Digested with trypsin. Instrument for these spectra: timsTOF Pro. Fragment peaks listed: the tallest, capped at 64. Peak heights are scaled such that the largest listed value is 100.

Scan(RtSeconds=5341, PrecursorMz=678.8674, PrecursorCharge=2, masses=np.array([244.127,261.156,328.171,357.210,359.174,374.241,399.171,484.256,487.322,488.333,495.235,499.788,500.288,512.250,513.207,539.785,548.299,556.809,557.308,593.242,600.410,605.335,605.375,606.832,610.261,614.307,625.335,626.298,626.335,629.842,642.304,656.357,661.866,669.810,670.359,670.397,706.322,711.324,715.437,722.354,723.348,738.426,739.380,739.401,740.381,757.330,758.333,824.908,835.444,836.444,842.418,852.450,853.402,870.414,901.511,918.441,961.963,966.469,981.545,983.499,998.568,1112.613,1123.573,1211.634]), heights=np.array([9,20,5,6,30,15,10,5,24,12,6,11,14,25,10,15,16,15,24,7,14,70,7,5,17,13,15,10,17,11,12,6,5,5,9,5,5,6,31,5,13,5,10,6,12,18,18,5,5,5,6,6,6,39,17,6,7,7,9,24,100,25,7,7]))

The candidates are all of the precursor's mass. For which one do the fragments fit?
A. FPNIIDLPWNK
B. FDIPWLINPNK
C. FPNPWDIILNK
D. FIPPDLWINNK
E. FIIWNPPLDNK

C; FPNPWDIILNK.

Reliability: high, 99%
Annotation:
m/z 244.127: y2-17
m/z 261.156: y2
m/z 357.210: y3-17
m/z 359.174: b3
m/z 374.241: y3
m/z 487.322: y4
m/z 495.235: int(PNPW)
m/z 499.788: y8^2+
m/z 512.250: int(PWDI)
m/z 513.207: int(NPWD)
m/z 548.299: y9-17^2+
m/z 556.809: y9^2+
m/z 600.410: y5
m/z 605.335: y10^2+
m/z 610.261: int(PNPWD)
m/z 614.307: a5
m/z 625.335: int(PWDII)
m/z 642.304: b5
m/z 670.359: prec-17^2+
m/z 715.437: y6
m/z 723.348: int(PNPWDI)
m/z 757.330: b6
m/z 842.418: a7
m/z 870.414: b7
m/z 901.511: y7
m/z 966.469: b8-17
m/z 981.545: y8-17
m/z 983.499: b8
m/z 998.568: y8
m/z 1112.613: y9